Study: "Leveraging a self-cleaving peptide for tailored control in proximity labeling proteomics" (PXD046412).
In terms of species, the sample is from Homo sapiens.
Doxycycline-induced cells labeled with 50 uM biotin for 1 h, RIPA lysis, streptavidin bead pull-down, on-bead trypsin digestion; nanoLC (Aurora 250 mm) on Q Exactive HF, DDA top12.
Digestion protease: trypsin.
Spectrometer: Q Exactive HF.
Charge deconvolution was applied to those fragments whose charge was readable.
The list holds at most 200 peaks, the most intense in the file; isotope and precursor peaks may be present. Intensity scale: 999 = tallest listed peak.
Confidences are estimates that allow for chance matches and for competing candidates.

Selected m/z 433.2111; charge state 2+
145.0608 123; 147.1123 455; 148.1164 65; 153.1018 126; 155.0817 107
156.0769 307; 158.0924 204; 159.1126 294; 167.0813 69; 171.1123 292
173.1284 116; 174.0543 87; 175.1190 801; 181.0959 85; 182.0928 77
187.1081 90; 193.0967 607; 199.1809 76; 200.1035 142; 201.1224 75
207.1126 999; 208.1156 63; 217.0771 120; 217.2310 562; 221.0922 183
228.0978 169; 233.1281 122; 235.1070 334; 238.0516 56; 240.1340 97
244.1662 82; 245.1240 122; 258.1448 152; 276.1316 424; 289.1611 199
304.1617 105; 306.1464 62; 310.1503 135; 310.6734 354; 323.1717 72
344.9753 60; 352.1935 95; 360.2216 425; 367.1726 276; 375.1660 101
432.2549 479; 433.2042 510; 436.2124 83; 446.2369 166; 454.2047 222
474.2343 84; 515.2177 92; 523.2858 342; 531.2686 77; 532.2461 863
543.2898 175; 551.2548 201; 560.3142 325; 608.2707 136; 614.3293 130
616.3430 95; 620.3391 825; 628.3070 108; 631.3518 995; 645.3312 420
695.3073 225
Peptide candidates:
1. GLSGPSGPGH (very high)
PTMs: none
Formula: C36H56N12O13
Bonds covered: 7 of 9
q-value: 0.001
From protein: Scaffold attachment factor B2 (SAFB2, Q14151)
Position in protein: 884-893
Organism: Homo sapiens
Peptide ends: one end was not made by the enzyme
Peak identities: 153.10 b2-H2O, 156.08 y1, 171.11 b2, 240.13 b3-H2O, 258.14 b3, 276.13 y6^2, 310.15 y3, 367.17 y4, 454.20 y5, 551.25 y6, 608.27 y7, 695.31 y8